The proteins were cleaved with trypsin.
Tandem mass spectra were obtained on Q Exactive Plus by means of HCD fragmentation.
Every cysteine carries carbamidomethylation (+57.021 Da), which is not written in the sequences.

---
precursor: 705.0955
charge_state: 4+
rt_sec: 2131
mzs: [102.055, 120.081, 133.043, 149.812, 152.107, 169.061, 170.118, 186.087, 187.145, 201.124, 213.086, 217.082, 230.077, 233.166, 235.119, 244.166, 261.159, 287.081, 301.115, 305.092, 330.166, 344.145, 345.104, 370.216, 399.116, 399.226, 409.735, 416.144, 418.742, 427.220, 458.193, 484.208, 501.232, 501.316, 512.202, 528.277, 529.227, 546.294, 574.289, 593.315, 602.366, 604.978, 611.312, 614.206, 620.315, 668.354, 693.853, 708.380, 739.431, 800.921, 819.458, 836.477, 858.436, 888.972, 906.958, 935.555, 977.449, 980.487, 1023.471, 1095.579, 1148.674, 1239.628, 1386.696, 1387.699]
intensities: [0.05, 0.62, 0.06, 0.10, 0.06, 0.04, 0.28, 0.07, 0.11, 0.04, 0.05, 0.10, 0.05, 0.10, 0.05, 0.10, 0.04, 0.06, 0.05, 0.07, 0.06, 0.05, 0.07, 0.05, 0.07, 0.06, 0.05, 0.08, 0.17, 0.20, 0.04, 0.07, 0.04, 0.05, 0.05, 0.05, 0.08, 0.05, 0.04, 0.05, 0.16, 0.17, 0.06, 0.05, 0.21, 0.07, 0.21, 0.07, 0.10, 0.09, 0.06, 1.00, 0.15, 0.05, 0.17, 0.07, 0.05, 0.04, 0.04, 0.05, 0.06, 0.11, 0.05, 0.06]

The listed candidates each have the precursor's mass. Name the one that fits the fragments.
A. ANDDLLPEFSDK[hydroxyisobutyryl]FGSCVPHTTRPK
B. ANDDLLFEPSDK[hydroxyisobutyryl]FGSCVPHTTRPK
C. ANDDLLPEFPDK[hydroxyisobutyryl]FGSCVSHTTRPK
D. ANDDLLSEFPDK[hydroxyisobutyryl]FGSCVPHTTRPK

Result: D, ANDDLLSEFPDK[hydroxyisobutyryl]FGSCVPHTTRPK. Matched b and y ion counts: 19 for A, 19 for B, 9 for C and 22 for D.

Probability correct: 0.90
Marked peaks:
102.055: immonium E
120.081: immonium F
133.043: immonium C(cam)
169.061: b2-NH3
186.087: b2
201.124: internal LS
213.086: internal PD
217.082: internal SE
230.077: internal ND
235.119: internal PH
244.166: y2
287.081: internal GSC-H2O
301.115: b3
305.092: internal GSC
330.166: internal DK[hydroxyisobutyryl]
344.145: internal DDL
345.104: internal NDD
370.216: y6 2+
399.116: b4-NH3
409.735: y7-H2O 2+
416.144: b4
418.742: y7 2+
427.220: internal PDK[hydroxyisobutyryl]
458.193: internal NDDL
501.232: a5
501.316: y4
512.202: b5-NH3
529.227: b5
574.289: internal FPDK[hydroxyisobutyryl]
593.315: internal PHTTR
602.366: y5
604.978: y15 3+
611.312: y11-H2O 2+
620.315: y11 2+
693.853: y12 2+
739.431: y6
800.921: y13 2+
819.458: y7-NH3
836.477: y7
858.436: y14 2+
906.958: y15 2+
935.555: y8
980.487: y16 2+
1095.579: y9
1239.628: y11
1386.696: y12
1387.699: y12 isotope